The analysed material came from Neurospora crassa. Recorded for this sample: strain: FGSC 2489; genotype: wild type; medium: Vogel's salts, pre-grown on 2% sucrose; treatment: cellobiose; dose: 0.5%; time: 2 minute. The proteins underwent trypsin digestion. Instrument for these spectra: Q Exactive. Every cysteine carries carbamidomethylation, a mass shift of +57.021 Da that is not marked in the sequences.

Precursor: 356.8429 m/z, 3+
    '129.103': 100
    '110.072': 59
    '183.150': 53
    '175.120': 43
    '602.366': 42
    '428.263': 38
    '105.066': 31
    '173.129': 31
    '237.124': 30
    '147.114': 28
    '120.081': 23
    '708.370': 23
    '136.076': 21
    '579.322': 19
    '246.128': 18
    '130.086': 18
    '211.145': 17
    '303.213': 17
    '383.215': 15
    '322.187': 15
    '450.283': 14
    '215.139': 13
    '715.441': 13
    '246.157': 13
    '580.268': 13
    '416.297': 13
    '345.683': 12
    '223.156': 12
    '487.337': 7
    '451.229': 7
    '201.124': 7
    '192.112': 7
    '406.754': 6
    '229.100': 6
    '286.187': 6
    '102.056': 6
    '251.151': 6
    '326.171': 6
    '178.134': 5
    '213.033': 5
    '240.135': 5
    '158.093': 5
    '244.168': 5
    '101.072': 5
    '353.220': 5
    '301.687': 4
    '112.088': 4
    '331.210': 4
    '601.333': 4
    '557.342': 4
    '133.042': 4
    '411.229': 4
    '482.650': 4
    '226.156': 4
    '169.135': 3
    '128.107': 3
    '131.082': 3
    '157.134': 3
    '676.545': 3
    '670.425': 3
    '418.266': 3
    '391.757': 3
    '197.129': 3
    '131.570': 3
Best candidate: SCLEEFRK (0.99)
Calculated mass: 1067.5070 Da; Precursor mass error: -0.1 ppm; Intensity explained: 31%; Taxon: Neurospora crassa; Stretches of unproven order: S1-C2
Fragment assignments:
m/z 102.06: E immonium
m/z 112.09: R-NH3 immonium
m/z 120.08: F immonium
m/z 129.10: y1-H2O
m/z 130.09: y1-NH3
m/z 133.04: C(cam) immonium
m/z 147.11: y1
m/z 286.19: y2-NH3
m/z 303.21: y2
m/z 345.68: y5-H2O^2+
m/z 411.23: y6^2+
m/z 450.28: y3
m/z 579.32: y4
m/z 708.37: y5